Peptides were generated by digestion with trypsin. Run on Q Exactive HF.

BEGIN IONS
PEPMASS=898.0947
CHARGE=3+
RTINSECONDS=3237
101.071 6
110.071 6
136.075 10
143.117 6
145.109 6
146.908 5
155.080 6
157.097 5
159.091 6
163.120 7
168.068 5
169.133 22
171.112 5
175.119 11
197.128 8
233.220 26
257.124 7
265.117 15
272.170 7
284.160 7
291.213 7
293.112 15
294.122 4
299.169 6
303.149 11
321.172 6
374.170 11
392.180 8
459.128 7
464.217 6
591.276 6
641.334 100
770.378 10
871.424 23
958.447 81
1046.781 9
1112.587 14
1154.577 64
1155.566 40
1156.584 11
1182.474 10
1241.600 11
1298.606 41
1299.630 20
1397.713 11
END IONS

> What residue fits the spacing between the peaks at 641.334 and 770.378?
The separation is 129.044, consistent with glutamate (E) at residue mass 129.043.

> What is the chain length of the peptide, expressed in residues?
Number of residues: 26.

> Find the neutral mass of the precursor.
A neutral mass of 2691.262 Da follows from (m/z − 1.00728) × 3.

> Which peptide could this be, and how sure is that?
#1 EYVAQQTC[+45.9877]GVGIVGSPVSTEPGNTPR | 99%

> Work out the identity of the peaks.
- immonium Q, 101.071
- immonium Y, 136.075
- internal VA-CO, 143.117
- internal PG, 155.080
- internal GV, 157.097
- internal PV-CO, 169.133
- internal VA, 171.112
- y1, 175.119
- internal PV, 197.128
- internal QQ, 257.124
- a2, 265.117
- y2, 272.170
- internal SPV, 284.160
- b2, 293.112
- internal VAQ, 299.169
- y6^2, 321.172
- b3-H2O, 374.170
- b3, 392.180
- b5, 591.276
- y6, 641.334
- y7, 770.378
- y8, 871.424
- y9, 958.447
- y11, 1154.577
- b11, 1182.474
- y12, 1241.600
- y14, 1397.713

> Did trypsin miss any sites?
No, none.

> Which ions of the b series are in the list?
b2, b3, b5 and b11.

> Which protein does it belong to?
Alpha-amylase/trypsin inhibitor CM2 (P16851, Triticum aestivum), residues 46 to 71 (not unique: other genes encoding it, 1).